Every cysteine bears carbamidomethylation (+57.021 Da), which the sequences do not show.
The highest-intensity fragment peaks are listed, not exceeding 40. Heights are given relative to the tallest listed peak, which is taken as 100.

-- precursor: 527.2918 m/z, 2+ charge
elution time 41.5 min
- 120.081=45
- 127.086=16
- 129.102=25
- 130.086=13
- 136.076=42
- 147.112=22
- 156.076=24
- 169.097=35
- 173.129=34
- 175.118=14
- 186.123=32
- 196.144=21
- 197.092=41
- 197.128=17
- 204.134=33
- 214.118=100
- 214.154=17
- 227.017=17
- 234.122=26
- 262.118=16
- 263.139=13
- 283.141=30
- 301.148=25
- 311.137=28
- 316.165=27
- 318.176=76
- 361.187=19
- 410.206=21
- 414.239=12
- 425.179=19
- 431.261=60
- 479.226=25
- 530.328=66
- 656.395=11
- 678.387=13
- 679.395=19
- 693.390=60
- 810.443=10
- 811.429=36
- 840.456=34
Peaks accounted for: {"147.112": "y1", "204.134": "y2", "318.176": "y3", "431.261": "y4", "530.328": "y5", "693.390": "y6", "840.456": "y7", "214.118": "b2", "361.187": "b3", "129.102": "y1-H2O", "130.086": "y1-NH3", "301.148": "y3-NH3", "414.239": "y4-NH3", "197.092": "b2-NH3", "186.123": "a2", "234.122": "internal-NF-CO", "262.118": "internal-NF", "263.139": "internal-YV", "283.141": "internal-FY-CO", "311.137": "internal-FY", "410.206": "internal-FYV", "425.179": "internal-NFY", "120.081": "F immonium", "136.076": "Y immonium"}
Candidate: VNFYVINGK (prob. 99%)
PTMs: none
Calculated mass: 1052.5655 Da
Share of listed intensity explained: 72%
From protein: Nuclear factor of activated T-cells, cytoplasmic 2 (NFATC2, Q13469)
Protein positions: 656-664
Neutral mass: 1052.569 Da

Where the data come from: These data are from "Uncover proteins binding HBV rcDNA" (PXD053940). Organism(s): Homo sapiens. Biotinylated HBV rcDNA on streptavidin magnetic beads incubated 5 min with HepG2-NTCP-K7 extract; washed, proteins eluted in 8 M urea, digested; LC-MS/MS on Orbitrap Exploris 480. Conditions of this sample: strain: HepG2-NTCP-K7; material: cell extract; time: 5 min; extract: streptavidin bead pull-down, urea elution. Proteins were cut into peptides with trypsin. The spectra come from Orbitrap Exploris 480, and fragmentation was by HCD.